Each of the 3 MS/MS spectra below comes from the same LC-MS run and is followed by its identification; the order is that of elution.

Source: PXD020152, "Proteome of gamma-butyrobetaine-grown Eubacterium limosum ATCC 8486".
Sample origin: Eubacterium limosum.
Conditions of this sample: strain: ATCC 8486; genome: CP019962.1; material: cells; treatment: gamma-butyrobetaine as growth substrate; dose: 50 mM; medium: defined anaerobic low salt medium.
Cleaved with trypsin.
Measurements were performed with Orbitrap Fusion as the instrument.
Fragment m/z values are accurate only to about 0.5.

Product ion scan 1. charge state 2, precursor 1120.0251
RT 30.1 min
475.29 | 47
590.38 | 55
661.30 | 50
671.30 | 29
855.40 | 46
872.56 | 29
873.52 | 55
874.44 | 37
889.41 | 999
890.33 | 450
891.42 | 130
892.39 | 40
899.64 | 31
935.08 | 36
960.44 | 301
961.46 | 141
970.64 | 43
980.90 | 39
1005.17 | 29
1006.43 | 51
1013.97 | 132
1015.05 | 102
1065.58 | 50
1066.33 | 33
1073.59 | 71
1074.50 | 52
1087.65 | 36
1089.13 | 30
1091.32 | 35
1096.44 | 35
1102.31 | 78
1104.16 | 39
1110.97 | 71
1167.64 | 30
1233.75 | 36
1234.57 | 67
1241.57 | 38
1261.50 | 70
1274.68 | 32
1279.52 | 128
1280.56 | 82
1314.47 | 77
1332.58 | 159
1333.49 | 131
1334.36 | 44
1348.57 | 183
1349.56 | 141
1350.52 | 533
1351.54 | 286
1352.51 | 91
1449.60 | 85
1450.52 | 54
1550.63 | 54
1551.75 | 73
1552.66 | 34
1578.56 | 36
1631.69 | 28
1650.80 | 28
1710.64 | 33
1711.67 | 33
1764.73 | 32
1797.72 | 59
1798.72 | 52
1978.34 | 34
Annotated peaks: 475.29: y4, 590.38: y5, 671.30: b7-H2O, 889.41: y8, 890.33: y8 M+1, 891.42: b9, 892.39: b9 M+1, 935.08: y17++, 960.44: y9, 961.46: y9 M+1, 1006.43: b10, 1013.97: y19++, 1073.59: y10, 1074.50: y10 M+1, 1110.97: prec-H2O++, 1261.50: b12-H2O, 1279.52: b12, 1280.56: b12 M+1, 1332.58: b13-H2O, 1348.57: y12, 1349.56: y12 M+1, 1350.52: b13, 1351.54: b13 M+1, 1449.60: y13, 1450.52: y13 M+1, 1578.56: b15, 1631.69: b16-H2O, 1710.64: y15, 1711.67: y15 M+1, 1764.73: b17, 1797.72: y16, 1798.72: y16 M+1
Candidates, best first:
- VISAASC[Carbamidomethyl]TTN[Deamidated]C[Carbamidomethyl]LAPMADTLNK [0.98]

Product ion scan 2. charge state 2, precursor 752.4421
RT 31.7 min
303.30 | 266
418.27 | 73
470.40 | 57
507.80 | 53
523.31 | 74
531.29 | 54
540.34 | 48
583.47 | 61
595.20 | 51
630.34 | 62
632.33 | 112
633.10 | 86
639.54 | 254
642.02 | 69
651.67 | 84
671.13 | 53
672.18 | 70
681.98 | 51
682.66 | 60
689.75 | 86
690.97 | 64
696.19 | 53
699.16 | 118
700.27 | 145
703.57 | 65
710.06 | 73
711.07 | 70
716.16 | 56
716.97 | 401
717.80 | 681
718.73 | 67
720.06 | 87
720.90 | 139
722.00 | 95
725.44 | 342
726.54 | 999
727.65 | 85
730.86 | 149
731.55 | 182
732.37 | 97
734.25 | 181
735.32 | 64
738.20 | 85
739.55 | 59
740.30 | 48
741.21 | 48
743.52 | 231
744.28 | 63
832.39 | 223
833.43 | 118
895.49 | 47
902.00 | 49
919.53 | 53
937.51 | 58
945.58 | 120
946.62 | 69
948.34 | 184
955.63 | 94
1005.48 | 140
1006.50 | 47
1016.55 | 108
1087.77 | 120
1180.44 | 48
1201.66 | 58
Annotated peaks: 303.30: y2, 418.27: y3, 470.40: b5-H2O, 630.34: y5, 651.67: y12++, 731.55: y6, 732.37: y6 M+1, 743.52: prec-H2O++, 832.39: y7, 833.43: y7 M+1, 945.58: y8, 946.62: y8 M+1, 955.63: b10-H2O, 1016.55: y9, 1087.77: y10, 1201.66: b12
Candidates, best first:
- TTLTAAITTVLN[Deamidated]KR [0.99]

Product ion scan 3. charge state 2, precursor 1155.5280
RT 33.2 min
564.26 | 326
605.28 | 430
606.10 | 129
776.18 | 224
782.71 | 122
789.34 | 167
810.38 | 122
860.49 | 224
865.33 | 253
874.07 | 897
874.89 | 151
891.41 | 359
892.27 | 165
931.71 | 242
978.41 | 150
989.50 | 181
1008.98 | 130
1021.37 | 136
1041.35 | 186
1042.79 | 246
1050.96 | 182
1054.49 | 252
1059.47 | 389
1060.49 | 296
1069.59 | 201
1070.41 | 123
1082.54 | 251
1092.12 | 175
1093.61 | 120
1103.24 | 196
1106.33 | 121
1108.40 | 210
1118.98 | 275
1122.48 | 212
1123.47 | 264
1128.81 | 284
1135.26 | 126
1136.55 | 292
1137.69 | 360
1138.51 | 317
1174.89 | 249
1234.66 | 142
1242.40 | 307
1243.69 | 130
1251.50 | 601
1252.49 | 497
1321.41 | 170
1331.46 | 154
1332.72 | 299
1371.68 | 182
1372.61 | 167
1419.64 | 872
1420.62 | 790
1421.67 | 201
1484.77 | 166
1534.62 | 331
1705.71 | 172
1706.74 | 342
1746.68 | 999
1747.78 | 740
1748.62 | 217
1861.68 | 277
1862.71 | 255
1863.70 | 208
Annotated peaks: 564.26: b5, 605.28: y5, 606.10: y5 M+1, 776.18: b7, 789.34: y7, 860.49: y8, 874.07: y16++, 891.41: b8, 892.27: b8 M+1, 989.50: y9, 1041.35: b10-H2O, 1054.49: y19++, 1059.47: b10, 1060.49: b10 M+1, 1136.55: y10, 1251.50: y11, 1252.49: y11 M+1, 1321.41: b12, 1419.64: y13, 1420.62: y13 M+1, 1534.62: y14, 1705.71: b16, 1746.68: y16, 1747.78: y16 M+1, 1861.68: y17, 1862.71: y17 M+1
Candidates, best first:
- TTFVDPDDPAN[Deamidated]FEAAINENTK [0.98]